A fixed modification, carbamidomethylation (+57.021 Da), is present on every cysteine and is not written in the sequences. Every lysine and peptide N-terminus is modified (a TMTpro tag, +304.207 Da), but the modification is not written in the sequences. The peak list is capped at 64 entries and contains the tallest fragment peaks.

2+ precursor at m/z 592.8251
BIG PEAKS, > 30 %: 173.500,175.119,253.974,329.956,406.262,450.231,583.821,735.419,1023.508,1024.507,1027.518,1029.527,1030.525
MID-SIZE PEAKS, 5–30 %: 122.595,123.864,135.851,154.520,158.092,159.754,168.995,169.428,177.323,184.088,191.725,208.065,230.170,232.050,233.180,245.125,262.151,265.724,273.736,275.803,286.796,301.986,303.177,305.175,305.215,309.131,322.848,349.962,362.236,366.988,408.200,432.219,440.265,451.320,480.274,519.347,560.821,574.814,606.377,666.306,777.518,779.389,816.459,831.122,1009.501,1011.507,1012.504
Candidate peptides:
1) TISESTSR | 98%
Elemental formula: C42[13C]7H86N12[15N]2O19
Theoretical neutral mass: 1183.6369 Da
Intensity explained: 28%
Neutral mass: 1183.636 Da
Stretches of unproven order: S5-T6
Peak labels:
158.092 y1-NH3
175.119 y1
245.125 y2-NH3
262.151 y2
305.215 tag ion
406.262 b1
432.219 y4-H2O
450.231 y4
519.347 b2
583.821 prec-H2O++
606.377 b3
666.306 y6
735.419 b4
779.389 y7

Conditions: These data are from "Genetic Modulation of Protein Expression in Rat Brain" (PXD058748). Sample source (organism): Rattus norvegicus. Sample details: material: whole brain. Proteolytic enzyme: trypsin. Run on Orbitrap Fusion, fragmented with HCD.